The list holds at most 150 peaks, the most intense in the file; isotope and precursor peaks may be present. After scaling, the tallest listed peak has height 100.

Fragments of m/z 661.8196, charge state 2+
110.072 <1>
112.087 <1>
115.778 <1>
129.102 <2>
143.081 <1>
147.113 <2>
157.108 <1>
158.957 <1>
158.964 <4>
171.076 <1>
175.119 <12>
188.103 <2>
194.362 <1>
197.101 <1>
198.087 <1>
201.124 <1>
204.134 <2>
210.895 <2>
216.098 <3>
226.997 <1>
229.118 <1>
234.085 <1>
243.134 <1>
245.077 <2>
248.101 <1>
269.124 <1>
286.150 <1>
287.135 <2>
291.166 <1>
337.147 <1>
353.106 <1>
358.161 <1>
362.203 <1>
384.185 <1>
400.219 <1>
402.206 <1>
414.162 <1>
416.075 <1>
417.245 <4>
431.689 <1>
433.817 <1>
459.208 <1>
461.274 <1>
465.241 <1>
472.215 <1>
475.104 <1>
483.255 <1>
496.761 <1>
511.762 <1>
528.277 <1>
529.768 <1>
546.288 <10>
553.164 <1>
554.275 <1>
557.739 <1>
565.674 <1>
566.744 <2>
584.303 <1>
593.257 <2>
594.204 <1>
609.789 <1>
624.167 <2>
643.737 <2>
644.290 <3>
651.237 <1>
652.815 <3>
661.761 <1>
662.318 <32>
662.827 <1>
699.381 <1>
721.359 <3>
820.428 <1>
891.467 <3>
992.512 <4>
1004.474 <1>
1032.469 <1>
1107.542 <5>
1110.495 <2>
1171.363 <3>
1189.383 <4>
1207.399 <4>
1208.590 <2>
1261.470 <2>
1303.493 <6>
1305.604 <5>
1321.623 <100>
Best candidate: unassigned
Observed mass: 1321.625 Da

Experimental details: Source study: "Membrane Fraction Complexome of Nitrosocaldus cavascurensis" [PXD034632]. The sample derives from Candidatus Nitrosocaldus cavascurensis. The peptides come from proteins digested with trypsin. The instrument in this experiment was Q Exactive HF. The software merged each recognised isotope cluster into one peak at charge 1.